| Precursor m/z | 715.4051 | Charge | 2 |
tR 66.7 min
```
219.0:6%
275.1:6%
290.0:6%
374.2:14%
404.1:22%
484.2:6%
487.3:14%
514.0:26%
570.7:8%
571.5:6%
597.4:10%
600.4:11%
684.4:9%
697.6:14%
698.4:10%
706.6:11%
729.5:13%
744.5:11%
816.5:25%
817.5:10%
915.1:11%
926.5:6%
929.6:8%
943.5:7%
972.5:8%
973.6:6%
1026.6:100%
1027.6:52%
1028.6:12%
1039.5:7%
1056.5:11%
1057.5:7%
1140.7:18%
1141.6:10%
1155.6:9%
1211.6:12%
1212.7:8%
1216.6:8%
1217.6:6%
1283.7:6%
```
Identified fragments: y2 (275.1) | y3 (374.2) | y4 (487.3) | y5 (600.4) | y6 (729.5) | y7 (816.5) | y8 (929.6) | y9 (1026.6) | y9++ (514.0) | y10 (1140.7) | y11 (1211.6) | b2 (219.0) | b3 (290.0) | b4 (404.1) | b9 (943.5) | b10 (1056.5) | b11 (1155.6) | b12 (1283.7) | b5-NH3 (484.2) | b9-NH3 (926.5) | b10-NH3 (1039.5) | b6-NH3 or y11-H2O++ (597.4) | precursor-H2O++ (706.6) | y7 iso1 (817.5) | y9 iso1 (1027.6) | b10 iso1 (1057.5) | y10 iso1 (1141.6) | y11 iso1 (1212.7)
Top candidate: FAANPLSEILVQK
Match confidence: near certain, 99%
Alternative assignments: none
Modifications: none
Formula: C66H108N16O19
Calculated mass: 1428.7977 Da
Cleavages seen: 11 of 12
Order not shown by the fragments: F1-A2

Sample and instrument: Digestion of the proteins employed trypsin. MS2 spectra: CID, acquired on LTQ Orbitrap Velos. Fragment masses are of low resolution, good to about 0.5 m/z.